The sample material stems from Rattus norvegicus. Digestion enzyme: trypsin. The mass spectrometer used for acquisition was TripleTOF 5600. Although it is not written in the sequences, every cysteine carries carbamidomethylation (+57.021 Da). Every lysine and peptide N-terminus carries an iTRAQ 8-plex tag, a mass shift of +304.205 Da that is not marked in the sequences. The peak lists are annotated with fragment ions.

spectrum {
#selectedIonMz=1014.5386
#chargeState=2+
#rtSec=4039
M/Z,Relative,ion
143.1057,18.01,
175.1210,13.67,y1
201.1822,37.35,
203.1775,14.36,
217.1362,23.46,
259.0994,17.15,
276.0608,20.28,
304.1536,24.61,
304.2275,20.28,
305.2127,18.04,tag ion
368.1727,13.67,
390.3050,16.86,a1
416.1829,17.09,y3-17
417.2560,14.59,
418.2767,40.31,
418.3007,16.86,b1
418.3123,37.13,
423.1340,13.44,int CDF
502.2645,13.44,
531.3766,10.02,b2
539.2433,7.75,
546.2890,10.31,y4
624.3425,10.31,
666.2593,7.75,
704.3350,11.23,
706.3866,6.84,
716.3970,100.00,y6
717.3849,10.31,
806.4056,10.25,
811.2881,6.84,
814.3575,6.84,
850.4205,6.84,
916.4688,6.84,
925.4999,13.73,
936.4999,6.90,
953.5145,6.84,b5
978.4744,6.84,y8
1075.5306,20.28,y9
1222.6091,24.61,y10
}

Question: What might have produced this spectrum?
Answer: LICDFPFDGLLEER
Conf.: secure, 99%

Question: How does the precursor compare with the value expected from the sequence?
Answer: Referenced to the computed m/z of 1014.5243, the error is +14.1 ppm.